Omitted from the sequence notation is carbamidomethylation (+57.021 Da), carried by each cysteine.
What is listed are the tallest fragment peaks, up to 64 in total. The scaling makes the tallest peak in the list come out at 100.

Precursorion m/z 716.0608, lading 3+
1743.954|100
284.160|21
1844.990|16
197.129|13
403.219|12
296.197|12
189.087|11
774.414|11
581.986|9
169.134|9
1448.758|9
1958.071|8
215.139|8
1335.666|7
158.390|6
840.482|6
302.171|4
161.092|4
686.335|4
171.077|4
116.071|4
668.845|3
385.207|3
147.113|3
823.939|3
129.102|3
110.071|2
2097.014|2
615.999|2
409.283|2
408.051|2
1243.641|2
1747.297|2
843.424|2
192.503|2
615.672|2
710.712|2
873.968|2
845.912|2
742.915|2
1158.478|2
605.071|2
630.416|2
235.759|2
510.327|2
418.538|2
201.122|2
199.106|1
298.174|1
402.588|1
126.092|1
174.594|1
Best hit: STLTPVVISNM(ox)DEIKELIK (90%)
Formula: C94H164N22O32S
Protein match: PTS system glucose-specific EIIA component (crr, P69783)
Residues the ladder does not order: S1-T2, P5-V6, S9-I14, K15-I18
Labelled peaks:
129.10,y1-18
147.11,y1
161.09,a2
169.13,int(PV-28)
171.08,b2-18
189.09,b2
197.13,int(PV)
199.11,int(TP)
201.12,int(IS)
215.14,int(TL)
284.16,b3-18
296.20,int(PVV)
298.17,int(TPV)
302.17,b3
385.21,b4-18
403.22,b4
615.67,y16^3
630.42,y5
774.41,y13^2
1335.67,y11
1448.76,y12
1743.95,y15
1844.99,y16
1958.07,y17

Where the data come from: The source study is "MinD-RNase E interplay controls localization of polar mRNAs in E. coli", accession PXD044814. Sample from Escherichia coli. Minicells purified and lysed; anti-GFP pull-down of MS2-GFP-bound mRNA-protein complexes; on-bead trypsin digestion, C18 stage tips; nano-UPLC (Easy-nLC1000) 240-min gradient on Q Exactive Plus, HCD; MaxQuant/Perseus analysis. Sample details: strain: chi1488 (minicell-producing); material: minicells (cell poles); extract: anti-GFP pull-down of MS2-GFP-bound RNA, on-bead tryptic digest. The digesting enzyme was trypsin. Analysis was carried out on Q Exactive Plus. Fragment m/z values are singly charged equivalents where a charge could be assigned, and as recorded otherwise.